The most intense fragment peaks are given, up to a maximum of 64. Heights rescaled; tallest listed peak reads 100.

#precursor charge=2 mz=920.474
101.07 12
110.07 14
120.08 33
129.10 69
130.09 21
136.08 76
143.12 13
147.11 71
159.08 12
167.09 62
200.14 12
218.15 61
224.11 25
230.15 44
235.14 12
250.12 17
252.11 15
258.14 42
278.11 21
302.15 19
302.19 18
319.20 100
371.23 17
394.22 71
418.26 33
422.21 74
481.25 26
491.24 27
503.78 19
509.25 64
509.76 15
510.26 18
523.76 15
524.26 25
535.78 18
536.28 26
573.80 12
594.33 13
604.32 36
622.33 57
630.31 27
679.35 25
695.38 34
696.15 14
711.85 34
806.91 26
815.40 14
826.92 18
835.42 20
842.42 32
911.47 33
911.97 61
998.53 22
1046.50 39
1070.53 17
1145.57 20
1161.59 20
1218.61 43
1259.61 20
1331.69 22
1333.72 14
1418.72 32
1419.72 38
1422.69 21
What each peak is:
y1 +K: 147.11
y2 +A: 218.15
y3 +T: 319.20
y4 +V: 418.26
y6 +NY: 695.38
y9 +GFV: 998.53
y10 +Y: 1161.59
y11 +G: 1218.61
y12 +L: 1331.69
y13 +S: 1418.72
y14++ +H(cam): 806.91
y15++ +G: 835.42
b4: 422.21
b5 +S: 509.25
b6 +L: 622.33
b7 +G: 679.35
b8 +Y: 842.42
b10 +GF: 1046.50
b10++: 523.76
b11 +V: 1145.57
b12 +N: 1259.61
b12++: 630.31
b13 +Y: 1422.69
b13++: 711.85
y1-H2O: 129.10
y1-NH3: 130.09
y15-NH3++: 826.92
b5-H2O: 491.24
b6-H2O: 604.32
a2: 143.12
a3: 200.14
a4: 394.22
a5: 481.25
a6: 594.33
p-H2O++: 911.47
p-NH3++: 911.97
internal GH(cam)-CO: 224.11
internal NY-CO: 250.12
internal GH(cam): 252.11
internal SLG: 258.14
internal NY: 278.11
immonium H: 110.07
immonium F: 120.08
immonium Y: 136.08
y13 isotope: 1419.72
Candidate peptides:
1) VAGH(cam)SLGYGFVNYVTAK 70%
Observed mass: 1838.933 Da

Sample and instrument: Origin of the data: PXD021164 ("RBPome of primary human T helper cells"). Biological source: Homo sapiens. The sample: material: CD4+ T helper cells (TH0 culture); treatment: UV crosslinking; extract: oligo-dT RNA interactome capture eluate, RNase treated. The digest was prepared with trypsin. How were the spectra acquired? On Q Exactive HF, using HCD.